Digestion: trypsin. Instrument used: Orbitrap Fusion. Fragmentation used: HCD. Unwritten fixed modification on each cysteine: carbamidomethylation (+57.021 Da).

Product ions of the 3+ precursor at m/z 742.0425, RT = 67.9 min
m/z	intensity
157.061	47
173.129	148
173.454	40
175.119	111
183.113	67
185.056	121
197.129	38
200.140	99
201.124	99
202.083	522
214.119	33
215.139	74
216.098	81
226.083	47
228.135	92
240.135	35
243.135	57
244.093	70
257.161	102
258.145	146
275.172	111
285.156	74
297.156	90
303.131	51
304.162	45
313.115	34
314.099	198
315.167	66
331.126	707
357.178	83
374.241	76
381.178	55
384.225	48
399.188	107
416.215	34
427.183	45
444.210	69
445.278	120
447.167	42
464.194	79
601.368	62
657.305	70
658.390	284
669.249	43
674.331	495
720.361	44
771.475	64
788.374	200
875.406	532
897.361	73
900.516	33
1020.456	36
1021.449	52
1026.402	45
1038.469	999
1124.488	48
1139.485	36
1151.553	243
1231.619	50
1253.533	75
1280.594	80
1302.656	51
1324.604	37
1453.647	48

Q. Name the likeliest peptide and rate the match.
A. VTNIEVEHADTDEIGGVAVQK
Estimated confidence: confident, 98%

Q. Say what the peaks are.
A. y2 at 275.172 | y3 at 374.241 | y4 at 445.278 | y6 at 601.368 | y7 at 658.390 | y8 at 771.475 | y9 at 900.516 | y12 at 1231.619 | y13 at 1302.656 | y14++ at 720.361 | b2 at 201.124 | b3 at 315.167 | b12 at 1324.604 | b13 at 1453.647 | y2-H2O at 257.161 | y2-NH3 at 258.145 | b2-H2O at 183.113 | b3-H2O at 297.156 | a2 at 173.129 | int GGV at 214.119 | int IGG at 228.135 | int GGVA at 285.156 | int NIE at 357.178
Probably co-isolated: SNEIYSNPLCER, 2+, precursor 741.34. Ions: y1 at 175.119 | b2 at 202.083 | y2 at 304.162 | b3 at 331.126 | b4 at 444.210 | y3 at 464.194 | y5 at 674.331 | y6 at 788.374 | y7 at 875.406 | y8 at 1038.469 | y9 at 1151.553 | y10 at 1280.594